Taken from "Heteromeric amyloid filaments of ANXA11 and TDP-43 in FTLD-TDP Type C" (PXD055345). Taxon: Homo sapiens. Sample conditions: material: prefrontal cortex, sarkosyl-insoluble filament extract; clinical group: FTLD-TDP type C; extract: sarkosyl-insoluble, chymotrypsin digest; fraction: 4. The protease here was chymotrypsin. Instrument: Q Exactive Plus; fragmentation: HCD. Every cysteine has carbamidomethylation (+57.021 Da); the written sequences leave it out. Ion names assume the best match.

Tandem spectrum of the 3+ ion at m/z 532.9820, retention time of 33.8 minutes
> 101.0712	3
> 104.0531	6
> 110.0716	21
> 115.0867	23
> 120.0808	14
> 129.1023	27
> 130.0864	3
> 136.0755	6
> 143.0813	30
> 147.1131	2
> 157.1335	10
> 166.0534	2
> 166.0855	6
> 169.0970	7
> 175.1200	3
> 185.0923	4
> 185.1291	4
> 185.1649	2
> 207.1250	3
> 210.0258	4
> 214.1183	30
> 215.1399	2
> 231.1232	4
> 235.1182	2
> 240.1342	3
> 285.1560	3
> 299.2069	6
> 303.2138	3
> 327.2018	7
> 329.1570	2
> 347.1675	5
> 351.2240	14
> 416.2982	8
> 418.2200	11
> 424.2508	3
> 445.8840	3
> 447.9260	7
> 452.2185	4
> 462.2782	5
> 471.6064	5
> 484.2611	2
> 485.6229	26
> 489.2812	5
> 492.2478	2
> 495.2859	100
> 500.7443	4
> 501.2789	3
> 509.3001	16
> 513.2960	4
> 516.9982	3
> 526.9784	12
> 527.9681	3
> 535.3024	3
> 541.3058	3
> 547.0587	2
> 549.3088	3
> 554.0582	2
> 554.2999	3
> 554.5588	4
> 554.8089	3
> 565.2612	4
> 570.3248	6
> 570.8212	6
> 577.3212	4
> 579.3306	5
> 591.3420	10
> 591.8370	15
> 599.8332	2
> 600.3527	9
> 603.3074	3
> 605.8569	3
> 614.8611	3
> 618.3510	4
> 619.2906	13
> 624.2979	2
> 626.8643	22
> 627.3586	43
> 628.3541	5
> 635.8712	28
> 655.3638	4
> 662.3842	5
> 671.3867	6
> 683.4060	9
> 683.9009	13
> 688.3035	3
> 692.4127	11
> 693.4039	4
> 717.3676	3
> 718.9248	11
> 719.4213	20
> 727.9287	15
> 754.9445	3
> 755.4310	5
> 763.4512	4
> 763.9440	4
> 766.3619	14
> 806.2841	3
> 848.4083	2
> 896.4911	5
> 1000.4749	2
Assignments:
ion	m/z
y3	416.30
y5^2	351.22
y10^2	600.35
y11^2	635.87
y12^2	692.41
y13^2	727.93
y13^3	485.62
y14^2	763.45
y14^3	509.30
b2	143.08
b3	214.12
b4	327.20
b10	896.49
b13^2	655.36
y10-18^2	591.34
y10-17^2	591.84
y11-18^2	626.86
y11-17^2	627.36
y12-18^2	683.41
y12-17^2	683.90
y13-18^2	718.92
y13-17^2	719.42
y14-17^2	754.94
a2	115.09
a4	299.21
p-18^3	526.98
internal-AI-28	157.13
internal-AI	185.13
Proposed peptide: AAAIAGAVRDREKRL, 99%
Modifications: none | Calculated monoisotopic mass: 1595.9220 Da | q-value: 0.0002 | Protein match: SH3 and multiple ankyrin repeat domains protein 2 (SHANK2, Q9UPX8) | Location: 1079-1093 | Protein's organism: Homo sapiens | Neutral mass: 1595.924 Da | Order taken from the database: G6-D10, R11-E12, R14-L15